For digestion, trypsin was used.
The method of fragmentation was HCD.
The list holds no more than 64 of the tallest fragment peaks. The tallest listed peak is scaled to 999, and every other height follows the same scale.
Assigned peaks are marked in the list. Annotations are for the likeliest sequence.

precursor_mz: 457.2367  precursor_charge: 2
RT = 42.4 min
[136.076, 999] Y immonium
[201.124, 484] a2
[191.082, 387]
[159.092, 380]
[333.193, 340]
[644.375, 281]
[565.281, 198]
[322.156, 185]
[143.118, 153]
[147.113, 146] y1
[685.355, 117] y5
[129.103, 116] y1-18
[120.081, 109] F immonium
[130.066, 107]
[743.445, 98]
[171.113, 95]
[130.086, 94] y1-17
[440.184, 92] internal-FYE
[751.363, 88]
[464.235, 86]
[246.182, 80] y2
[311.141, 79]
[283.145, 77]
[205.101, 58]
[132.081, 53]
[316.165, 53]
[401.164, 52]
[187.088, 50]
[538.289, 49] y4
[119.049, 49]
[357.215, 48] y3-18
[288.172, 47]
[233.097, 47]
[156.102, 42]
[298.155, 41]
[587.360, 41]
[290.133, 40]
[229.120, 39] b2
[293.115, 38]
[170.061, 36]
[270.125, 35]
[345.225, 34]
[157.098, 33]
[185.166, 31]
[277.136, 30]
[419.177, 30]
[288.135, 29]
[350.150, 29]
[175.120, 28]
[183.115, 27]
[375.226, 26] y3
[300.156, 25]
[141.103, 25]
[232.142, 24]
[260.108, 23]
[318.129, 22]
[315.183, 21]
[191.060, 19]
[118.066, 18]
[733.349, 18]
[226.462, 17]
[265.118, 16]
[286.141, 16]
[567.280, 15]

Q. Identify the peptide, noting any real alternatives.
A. DIFYEVK
How sure: 95%

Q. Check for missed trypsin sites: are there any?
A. Missed cleavages: none.

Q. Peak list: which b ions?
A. b2.

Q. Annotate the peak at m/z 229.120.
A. It is b2 at m/z 229.120: the first 2 residues (DI), charge 1+.

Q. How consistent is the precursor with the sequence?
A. Compared with the calculated m/z (457.2369), the error amounts to -0.5 ppm.